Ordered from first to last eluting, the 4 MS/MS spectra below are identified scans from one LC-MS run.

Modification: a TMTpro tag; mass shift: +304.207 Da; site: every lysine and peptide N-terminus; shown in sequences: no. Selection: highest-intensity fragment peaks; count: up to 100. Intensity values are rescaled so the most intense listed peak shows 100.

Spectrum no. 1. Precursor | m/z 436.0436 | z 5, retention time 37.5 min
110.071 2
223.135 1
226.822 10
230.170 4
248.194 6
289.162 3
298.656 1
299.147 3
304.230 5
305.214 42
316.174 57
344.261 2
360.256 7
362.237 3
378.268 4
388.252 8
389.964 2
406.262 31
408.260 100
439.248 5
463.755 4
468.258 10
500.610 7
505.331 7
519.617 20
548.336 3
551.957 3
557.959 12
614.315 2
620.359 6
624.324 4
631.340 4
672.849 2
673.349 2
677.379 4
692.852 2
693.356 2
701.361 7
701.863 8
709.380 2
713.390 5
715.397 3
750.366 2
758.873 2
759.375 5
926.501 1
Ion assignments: y3+ at 289.162, y4++ at 223.135, y5+ at 631.340, y5++ at 316.174, y8+++ at 439.248, y9+++ at 468.258, y10+++ at 500.610, y11+++ at 519.617, y12+++ at 557.959, b1+ at 406.262, b2+ at 505.331, b3+ at 620.359, b4+ at 677.379, y5-NH3+ at 614.315, a1+ at 378.268, KD internal at 548.336, imm H at 110.071, whole tag at 305.214
First choice: TVDGPSHKDWRGGR
How sure: 99%
Also possible: nothing close
Theoretical neutral mass: 2175.1794 Da | Order not fixed by the main ion series: H7-D9, G12-R14

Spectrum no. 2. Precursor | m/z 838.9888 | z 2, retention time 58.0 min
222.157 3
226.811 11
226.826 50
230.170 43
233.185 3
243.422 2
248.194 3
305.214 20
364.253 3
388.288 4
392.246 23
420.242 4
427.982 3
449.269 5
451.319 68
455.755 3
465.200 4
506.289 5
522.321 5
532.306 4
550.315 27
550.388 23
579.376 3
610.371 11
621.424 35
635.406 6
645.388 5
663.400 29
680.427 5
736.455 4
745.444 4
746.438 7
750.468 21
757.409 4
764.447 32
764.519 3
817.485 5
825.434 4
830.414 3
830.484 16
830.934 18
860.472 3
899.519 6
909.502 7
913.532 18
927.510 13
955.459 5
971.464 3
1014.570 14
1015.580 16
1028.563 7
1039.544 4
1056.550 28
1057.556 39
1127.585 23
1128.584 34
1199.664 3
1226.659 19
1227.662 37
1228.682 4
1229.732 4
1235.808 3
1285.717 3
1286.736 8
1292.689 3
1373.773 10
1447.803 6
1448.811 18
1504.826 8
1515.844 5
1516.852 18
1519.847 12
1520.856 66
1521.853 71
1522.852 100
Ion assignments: y1+ at 451.319, y2+ at 550.388, y3+ at 621.424, y4+ at 750.468, y5+ at 913.532, y6+ at 1014.570, b1+ at 392.246, b2+ at 449.269, b3+ at 550.315, b4+ at 663.400, b5+ at 764.447, b6+ at 927.510, b7+ at 1056.550, b8+ at 1127.585, b9+ at 1226.659, b3-H2O+ at 532.306, b4-H2O+ at 645.388, b5-H2O+ at 746.438, b6-H2O+ at 909.502, a1+ at 364.253, a3+ at 522.321, a4+ at 635.406, a5+ at 736.455, a6+ at 899.519, a7+ at 1028.563, TYEA internal at 465.200, whole tag at 305.214, y6+ isotope at 1015.580
First choice: SGTLTYEAVK
How sure: 99%
Also possible: nothing close
Theoretical neutral mass: 1675.9642 Da | Order not fixed by the main ion series: none

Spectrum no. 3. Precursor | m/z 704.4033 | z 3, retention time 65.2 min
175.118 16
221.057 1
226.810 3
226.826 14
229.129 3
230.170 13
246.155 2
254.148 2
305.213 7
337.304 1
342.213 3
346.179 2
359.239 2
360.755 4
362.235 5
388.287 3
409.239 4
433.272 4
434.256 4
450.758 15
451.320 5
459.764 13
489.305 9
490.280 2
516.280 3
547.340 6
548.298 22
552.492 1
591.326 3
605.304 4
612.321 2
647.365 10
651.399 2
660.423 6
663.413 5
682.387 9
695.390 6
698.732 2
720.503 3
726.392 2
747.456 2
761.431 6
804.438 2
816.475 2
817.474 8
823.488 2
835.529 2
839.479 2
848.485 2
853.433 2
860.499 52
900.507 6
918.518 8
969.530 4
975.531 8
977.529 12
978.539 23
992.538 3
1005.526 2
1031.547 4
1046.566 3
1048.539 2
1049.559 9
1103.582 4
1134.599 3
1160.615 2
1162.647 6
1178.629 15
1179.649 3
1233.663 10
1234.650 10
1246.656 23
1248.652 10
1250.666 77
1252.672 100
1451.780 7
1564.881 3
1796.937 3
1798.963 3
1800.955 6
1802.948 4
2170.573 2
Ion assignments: y1+ at 175.118, y3+ at 720.503, y3++ at 360.755, y4+ at 835.529, y6++ at 489.305, y11+ at 1451.780, y11++ at 726.392, y13++ at 839.479, b1+ at 434.256, b2+ at 547.340, b3+ at 660.423, b4+ at 747.456, b8+ at 1134.599, y8-NH3+ at 1162.647, y9-NH3+ at 1233.663, precursor-NH3+++ at 698.732, whole tag at 305.213
First choice: ELISNASDAADKLR
How sure: 90%
Also possible: nothing close
Theoretical neutral mass: 2110.1879 Da | Order not fixed by the main ion series: N5-D8, K12-L13
Probably mixed in: GADVGITMIAR [z=2] - y2+ at 246.155, y3+ at 359.239, b2+ at 433.272, y4+ at 490.280, b3+ at 548.298, y5+ at 591.326, b4+ at 647.365, y7+ at 761.431, b6+ at 817.474, y8+ at 860.499, b7+ at 918.518, y9+ at 975.531, y10+ at 1046.566, b8+ at 1049.559

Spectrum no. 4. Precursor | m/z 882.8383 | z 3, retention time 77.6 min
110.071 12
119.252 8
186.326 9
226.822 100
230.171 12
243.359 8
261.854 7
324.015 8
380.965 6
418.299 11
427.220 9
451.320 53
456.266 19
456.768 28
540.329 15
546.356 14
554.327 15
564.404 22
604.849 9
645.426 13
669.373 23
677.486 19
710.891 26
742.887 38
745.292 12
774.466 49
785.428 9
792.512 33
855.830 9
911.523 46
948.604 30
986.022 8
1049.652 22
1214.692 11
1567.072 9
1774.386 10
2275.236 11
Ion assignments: y1+ at 451.320, y2+ at 564.404, y3+ at 677.486, y4+ at 792.512, y6+ at 948.604, y7+ at 1049.652, b1+ at 418.299, b2+ at 546.356, b3+ at 645.426, b4+ at 774.466, b5+ at 911.523, b5++ at 456.266, b7++ at 554.327, b8++ at 604.849, b9++ at 669.373, b10++ at 742.887, PVTE internal at 427.220, imm H at 110.071
First choice: IQVEHPVTEM(ox)ITGVDLIK
How sure: 99%
Also possible: nothing close
Theoretical neutral mass: 2645.4959 Da | Order not fixed by the main ion series: P6-V7, G13-V14

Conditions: The enzyme used for digestion was trypsin. MS/MS acquired on Orbitrap Fusion Lumos.